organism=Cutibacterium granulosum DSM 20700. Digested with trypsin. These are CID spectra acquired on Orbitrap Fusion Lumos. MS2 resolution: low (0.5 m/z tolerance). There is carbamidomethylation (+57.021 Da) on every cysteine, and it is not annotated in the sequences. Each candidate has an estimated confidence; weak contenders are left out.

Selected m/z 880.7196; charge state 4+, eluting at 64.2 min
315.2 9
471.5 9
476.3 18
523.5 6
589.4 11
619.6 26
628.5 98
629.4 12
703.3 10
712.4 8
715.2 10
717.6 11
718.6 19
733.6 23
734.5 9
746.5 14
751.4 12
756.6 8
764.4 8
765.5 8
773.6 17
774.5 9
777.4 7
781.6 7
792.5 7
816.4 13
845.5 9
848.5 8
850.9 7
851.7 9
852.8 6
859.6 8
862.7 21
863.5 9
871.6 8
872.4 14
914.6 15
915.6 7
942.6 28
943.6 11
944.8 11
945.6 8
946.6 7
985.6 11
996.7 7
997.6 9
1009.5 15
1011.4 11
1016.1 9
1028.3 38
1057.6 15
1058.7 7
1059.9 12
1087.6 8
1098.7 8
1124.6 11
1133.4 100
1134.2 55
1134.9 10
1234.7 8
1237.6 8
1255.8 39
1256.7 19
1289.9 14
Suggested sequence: TINRLETIDSGTILFHNEPLPTDPQQLSTLR [90%]
Mods: none
Molecular formula: C154H251N43O51
Precursor mass error: +3.5 ppm
Share of listed intensity explained: 47%
Bonds covered: 10 of 30
Precursor neutral mass: 3518.849 Da
Stretches of unproven order: T1-I8, D9-L14, F15-E18, P19-L20, P21-T22, S28-R31
Peak annotations:
315.2 9 ?
471.5 9 b8 2+
476.3 18 y4
523.5 6 ?
589.4 11 y5
619.6 26 ?
628.5 98 y11 2+
629.4 12 ?
703.3 10 ?
712.4 8 ?
715.2 10 ?
717.6 11 y6
718.6 19 ?
733.6 23 y13 2+
734.5 9 ?
746.5 14 ?
751.4 12 ?
756.6 8 ?
764.4 8 b14 2+
765.5 8 ?
773.6 17 ?
774.5 9 ?
777.4 7 ?
781.6 7 ?
792.5 7 ?
816.4 13 ?
845.5 9 y7
848.5 8 ?
850.9 7 ?
851.7 9 ?
852.8 6 ?
859.6 8 ?
862.7 21 ?
863.5 9 ?
871.6 8 ?
872.4 14 ?
914.6 15 ?
915.6 7 ?
942.6 28 y8
943.6 11 y8 iso1
944.8 11 ?
945.6 8 ?
946.6 7 ?
985.6 11 ?
996.7 7 ?
997.6 9 ?
1009.5 15 ?
1011.4 11 ?
1016.1 9 ?
1028.3 38 b18 2+
1057.6 15 y9
1058.7 7 y9 iso1
1059.9 12 ?
1087.6 8 ?
1098.7 8 ?
1124.6 11 ?
1133.4 100 b20 2+
1134.2 55 ?
1134.9 10 ?
1234.7 8 ?
1237.6 8 y11-H2O
1255.8 39 y11
1256.7 19 y11 iso1
1289.9 14 b23 2+